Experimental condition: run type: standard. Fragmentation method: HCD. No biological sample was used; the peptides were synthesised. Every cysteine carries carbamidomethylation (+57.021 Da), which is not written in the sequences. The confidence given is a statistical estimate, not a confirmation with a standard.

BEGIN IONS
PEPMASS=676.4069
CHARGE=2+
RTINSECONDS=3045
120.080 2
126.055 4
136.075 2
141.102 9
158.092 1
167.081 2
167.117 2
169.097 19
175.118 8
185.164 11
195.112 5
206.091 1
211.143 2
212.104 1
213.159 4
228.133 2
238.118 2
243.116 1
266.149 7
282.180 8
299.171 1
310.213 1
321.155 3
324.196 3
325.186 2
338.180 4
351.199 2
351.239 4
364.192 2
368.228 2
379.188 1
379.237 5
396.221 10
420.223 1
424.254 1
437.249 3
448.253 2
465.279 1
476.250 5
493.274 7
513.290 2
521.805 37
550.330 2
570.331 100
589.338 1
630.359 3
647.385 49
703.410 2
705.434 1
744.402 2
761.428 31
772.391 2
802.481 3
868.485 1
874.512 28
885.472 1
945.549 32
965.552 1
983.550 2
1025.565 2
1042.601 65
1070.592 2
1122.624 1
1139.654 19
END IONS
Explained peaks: 175.118 -> y_1 +R, 338.180 -> y_2 +Y, 437.249 -> y_3 +V, 550.330 -> y_4 +L, 647.385 -> y_5 +P, 761.428 -> y_6 +N, 874.512 -> y_7 +L, 945.549 -> y_8 +A, 1042.601 -> y_9 +P, 521.805 -> y_9^2+, 1139.654 -> y_10 +P, 570.331 -> y_10^2+, 213.159 -> b_2 +LV, 310.213 -> b_3 +P, 705.434 -> b_7, 802.481 -> b_8 +P, 158.092 -> y_1-NH3, 321.155 -> y_2-NH3, 420.223 -> y_3-NH3, 630.359 -> y_5-NH3, 744.402 -> y_6-NH3, 513.290 -> y_9-NH3^2+, 1122.624 -> y_10-NH3, 185.164 -> a_2, 141.102 -> int PA-CO, 167.117 -> int PP-CO, 169.097 -> int PA, 195.112 -> int PP, 211.143 -> int PL, 212.104 -> int NP, 228.133 -> int LN, 266.149 -> int PPA, 282.180 -> int PAL, 299.171 -> int ALN, 325.186 -> int LNP, 396.221 -> int PALN, 424.254 -> int NPLV, 493.274 -> int PPALN, 136.075 -> imm(Y)
Likeliest peptide: LVPPALNPLVYR
ID confidence: 99%
Modified residues: none; Precursor error: -2.3 ppm; Share of listed intensity explained: 90%; Residues whose order the peaks leave open: L1-V2